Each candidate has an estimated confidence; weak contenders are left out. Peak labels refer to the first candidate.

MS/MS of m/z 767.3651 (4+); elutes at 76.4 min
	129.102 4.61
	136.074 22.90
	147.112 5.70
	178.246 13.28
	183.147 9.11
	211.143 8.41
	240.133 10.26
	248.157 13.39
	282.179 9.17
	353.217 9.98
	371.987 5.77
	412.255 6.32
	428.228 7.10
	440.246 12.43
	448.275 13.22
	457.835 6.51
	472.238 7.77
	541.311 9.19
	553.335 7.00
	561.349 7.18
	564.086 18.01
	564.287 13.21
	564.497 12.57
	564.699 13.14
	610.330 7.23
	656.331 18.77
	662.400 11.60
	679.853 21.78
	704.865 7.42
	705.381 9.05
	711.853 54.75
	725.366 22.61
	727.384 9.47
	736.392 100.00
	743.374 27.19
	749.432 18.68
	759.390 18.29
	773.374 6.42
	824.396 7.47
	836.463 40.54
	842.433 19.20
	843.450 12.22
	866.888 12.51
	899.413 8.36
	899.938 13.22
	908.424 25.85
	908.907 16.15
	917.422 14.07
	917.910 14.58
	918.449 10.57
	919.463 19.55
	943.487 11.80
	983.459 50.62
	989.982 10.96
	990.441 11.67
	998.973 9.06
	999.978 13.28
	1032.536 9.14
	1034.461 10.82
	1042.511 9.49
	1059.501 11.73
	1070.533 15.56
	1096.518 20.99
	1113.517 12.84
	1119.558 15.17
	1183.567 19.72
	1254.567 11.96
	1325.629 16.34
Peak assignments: no assignments
Sequence: not identified

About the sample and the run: Yeast (Saccharomyces cerevisiae) strains expressing HA-tagged Tom40 or a Tom40-18 variant were compared with a pdr5-deletion strain carrying the empty p426-ADH vector, four replicates each. The design likely probes proteins associated with the mitochondrial outer membrane translocase Tom40. Sample details: organism: Saccharomyces cerevisiae. For digestion, trypsin was used. Peptides were fragmented with HCD.